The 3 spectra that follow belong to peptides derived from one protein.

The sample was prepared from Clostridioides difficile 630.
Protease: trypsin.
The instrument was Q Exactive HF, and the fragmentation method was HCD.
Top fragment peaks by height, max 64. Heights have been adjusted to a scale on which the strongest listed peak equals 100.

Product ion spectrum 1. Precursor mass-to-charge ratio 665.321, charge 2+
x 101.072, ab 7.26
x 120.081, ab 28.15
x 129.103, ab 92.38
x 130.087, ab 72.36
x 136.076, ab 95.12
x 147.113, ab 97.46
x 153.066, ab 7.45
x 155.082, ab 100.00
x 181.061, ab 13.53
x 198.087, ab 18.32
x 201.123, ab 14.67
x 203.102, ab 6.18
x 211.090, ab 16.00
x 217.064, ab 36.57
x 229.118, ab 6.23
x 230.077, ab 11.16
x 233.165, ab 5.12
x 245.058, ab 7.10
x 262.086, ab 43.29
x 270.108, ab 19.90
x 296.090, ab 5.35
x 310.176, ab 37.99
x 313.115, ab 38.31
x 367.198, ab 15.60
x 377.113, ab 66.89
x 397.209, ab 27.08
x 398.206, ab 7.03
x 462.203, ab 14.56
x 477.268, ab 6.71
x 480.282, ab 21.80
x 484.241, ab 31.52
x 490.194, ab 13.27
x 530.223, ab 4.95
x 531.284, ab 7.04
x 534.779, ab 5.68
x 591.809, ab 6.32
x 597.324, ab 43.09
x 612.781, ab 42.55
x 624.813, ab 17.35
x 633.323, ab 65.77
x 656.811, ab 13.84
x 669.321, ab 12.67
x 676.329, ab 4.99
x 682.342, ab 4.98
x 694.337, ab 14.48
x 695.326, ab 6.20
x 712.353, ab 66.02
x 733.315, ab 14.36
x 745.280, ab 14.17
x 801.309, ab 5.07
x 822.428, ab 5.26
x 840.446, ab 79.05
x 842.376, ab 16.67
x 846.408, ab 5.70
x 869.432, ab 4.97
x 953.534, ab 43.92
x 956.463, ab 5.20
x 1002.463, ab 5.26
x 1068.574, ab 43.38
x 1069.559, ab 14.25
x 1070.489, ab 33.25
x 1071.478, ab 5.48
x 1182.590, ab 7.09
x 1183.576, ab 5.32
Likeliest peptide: M(+15.99)NDIKDLSSYK (99%)
Peaks accounted for: 147.113 [y1] | 310.176 [y2] | 397.209 [y3] | 484.241 [y4] | 597.324 [y5] | 712.353 [y6] | 840.446 [y7] | 953.534 [y8] | 477.268 [y8++] | 1068.574 [y9] | 534.779 [y9++] | 1182.590 [y10] | 591.809 [y10++] | 262.086 [b2] | 377.113 [b3] | 490.194 [b4] | 733.315 [b6] | 846.408 [b7] | 129.103 [y1-H2O] | 130.087 [y1-NH3] | 694.337 [y6-H2O] | 695.326 [y6-NH3] | 822.428 [y7-H2O] | 198.087 [b2-CH4SO] | 245.058 [b2-NH3] | 313.115 [b3-CH4SO] | 669.321 [b6-CH4SO] | 869.432 [b8-CH4SO] | 956.463 [b9-CH4SO] | 1002.463 [b9-H2O] | 462.203 [a4] | 633.323 [p-CH4SO++] | 656.811 [p-NH3++] | 201.123 [int(LS)] | 229.118 [int(DI)] | 230.077 [int(ND)] | 136.076 [Y immonium]

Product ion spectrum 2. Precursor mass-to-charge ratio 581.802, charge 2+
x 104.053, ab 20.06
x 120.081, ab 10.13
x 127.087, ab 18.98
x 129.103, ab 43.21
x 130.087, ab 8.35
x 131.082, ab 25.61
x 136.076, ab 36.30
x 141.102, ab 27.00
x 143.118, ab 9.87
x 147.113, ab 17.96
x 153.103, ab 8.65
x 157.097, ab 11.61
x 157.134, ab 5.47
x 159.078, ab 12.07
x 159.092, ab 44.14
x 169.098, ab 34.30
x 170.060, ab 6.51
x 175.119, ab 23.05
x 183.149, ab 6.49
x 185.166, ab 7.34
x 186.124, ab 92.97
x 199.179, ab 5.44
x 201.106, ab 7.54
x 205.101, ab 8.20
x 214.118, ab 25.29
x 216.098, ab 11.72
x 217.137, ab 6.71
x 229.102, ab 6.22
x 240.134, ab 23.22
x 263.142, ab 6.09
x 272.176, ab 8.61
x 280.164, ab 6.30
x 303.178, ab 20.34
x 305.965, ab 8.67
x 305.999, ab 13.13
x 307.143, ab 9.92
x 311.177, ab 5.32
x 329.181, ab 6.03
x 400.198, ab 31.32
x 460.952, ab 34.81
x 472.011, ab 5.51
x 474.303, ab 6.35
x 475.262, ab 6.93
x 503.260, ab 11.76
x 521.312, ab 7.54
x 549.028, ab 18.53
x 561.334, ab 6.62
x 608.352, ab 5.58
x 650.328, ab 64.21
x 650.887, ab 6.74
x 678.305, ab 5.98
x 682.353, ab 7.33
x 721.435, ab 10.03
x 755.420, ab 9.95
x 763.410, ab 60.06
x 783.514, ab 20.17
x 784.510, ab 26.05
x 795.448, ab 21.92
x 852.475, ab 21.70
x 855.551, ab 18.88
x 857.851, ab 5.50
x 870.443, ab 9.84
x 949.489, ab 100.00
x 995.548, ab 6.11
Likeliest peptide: NVWIFAEQR (99%)
Peaks accounted for: 175.119 [y1] | 303.178 [y2] | 503.260 [y4] | 650.328 [y5] | 763.410 [y6] | 949.489 [y7] | 214.118 [b2] | 400.198 [b3] | 186.124 [a2] | 120.081 [F immonium] | 159.092 [W immonium]

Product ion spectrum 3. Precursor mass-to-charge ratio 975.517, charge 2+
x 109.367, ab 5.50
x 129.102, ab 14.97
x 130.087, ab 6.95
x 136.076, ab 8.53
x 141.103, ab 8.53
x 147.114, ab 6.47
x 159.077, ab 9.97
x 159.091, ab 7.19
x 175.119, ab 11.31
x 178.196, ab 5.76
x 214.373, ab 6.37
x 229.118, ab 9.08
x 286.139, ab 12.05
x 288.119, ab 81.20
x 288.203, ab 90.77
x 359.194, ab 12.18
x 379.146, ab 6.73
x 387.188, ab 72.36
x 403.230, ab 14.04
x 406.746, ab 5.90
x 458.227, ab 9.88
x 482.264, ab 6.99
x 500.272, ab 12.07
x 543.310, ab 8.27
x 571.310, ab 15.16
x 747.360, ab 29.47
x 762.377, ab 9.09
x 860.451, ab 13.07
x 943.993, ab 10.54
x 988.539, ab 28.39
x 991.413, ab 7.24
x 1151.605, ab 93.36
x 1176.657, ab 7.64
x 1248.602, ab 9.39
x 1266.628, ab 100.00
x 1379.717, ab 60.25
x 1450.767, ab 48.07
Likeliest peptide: TGEVIALDYKITQDDIR (99%)
Peaks accounted for: 175.119 [y1] | 288.203 [y2] | 403.230 [y3] | 747.360 [y6] | 860.451 [y7] | 988.539 [y8] | 1151.605 [y9] | 1266.628 [y10] | 1379.717 [y11] | 1450.767 [y12] | 159.077 [b2] | 288.119 [b3] | 387.188 [b4] | 500.272 [b5] | 571.310 [b6] | 482.264 [b5-H2O] | 359.194 [a4] | 543.310 [a6] | 229.118 [int(EV)] | 286.139 [int(GEV)] | 458.227 [int(ITQD)] | 136.076 [Y immonium]

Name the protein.
Alpha-subunit of electron transfer flavoprotein (etfA1, Q188I8).

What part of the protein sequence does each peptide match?
MNDIKDLSSYK (1-11), NVWIFAEQR (12-20), TGEVIALDYKITQDDIR (183-199).

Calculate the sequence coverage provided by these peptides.
Residue count: 37 covered of 345 total (11%).